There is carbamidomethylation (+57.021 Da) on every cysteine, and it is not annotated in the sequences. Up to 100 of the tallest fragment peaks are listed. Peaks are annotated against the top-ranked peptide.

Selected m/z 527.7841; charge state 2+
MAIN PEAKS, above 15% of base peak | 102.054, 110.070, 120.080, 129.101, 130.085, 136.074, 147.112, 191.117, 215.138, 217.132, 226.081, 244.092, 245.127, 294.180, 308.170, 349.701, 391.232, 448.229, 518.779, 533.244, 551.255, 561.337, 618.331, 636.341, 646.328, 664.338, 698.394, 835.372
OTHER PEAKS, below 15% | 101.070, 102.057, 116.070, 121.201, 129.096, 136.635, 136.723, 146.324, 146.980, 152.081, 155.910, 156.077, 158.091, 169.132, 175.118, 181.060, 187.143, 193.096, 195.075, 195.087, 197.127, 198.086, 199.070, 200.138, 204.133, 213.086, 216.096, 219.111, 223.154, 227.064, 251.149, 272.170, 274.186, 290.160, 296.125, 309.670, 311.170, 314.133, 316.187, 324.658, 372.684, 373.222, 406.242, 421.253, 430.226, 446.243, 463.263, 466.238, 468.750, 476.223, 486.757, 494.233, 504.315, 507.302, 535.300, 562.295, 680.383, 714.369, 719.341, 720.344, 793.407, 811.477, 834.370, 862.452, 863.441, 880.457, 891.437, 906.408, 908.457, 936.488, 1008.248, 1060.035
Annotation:
  147.112 y(1)+
  294.180 y(2)+
  391.232 y(3)+
  504.315 y(4)+
  561.337 y(5)+
  698.394 y(6)+
  349.701 y(6)++
  811.477 y(7)+
  406.242 y(7)++
  463.263 y(8)++
  244.092 b(2)+
  494.233 b(4)+
  551.255 b(5)+
  664.338 b(6)+
  908.457 b(8)+
  129.101 y(1)-H2O+
  130.085 y(1)-NH3+
  373.222 y(3)-H2O+
  226.081 b(2)-H2O+
  227.064 b(2)-NH3+
  476.223 b(4)-H2O+
  533.244 b(5)-H2O+
  646.328 b(6)-H2O+
  372.684 b(7)-NH3++
  891.437 b(8)-NH3+
  102.054 a(1)+
  216.096 a(2)+
  466.238 a(4)+
  636.341 a(6)+
  880.457 a(8)+
  518.779 precursor-H2O++
  195.087 int. HG
  217.132 int. PF-CO
  223.154 int. LH-CO
  245.127 int. PF
  251.149 int. LH
  308.170 int. LHG
  421.253 int. LHGL
  110.070 H immonium
  120.080 F immonium
First choice: ENLHGLPFK
Match probability: 99%
Mods: none | Elemental formula: C49H75N13O13 | Share of listed intensity explained: 70% | Protein match: Glycoside hydrolase-like protein (Fjoh_3966, A5FCT8) | Organism: Flavobacterium johnsoniae | Neutral mass: 1053.554 Da | Order taken from the database: none

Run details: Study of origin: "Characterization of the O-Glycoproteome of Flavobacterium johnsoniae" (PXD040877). The biological material was derived from Flavobacterium johnsoniae UW101. Recorded for this sample: strain: UW101; material: soluble fraction; extract: SDS-PAGE gel bands, trypsin digest. Proteins were proteolysed with trypsin. Mass spectrometer used: Orbitrap Fusion Lumos.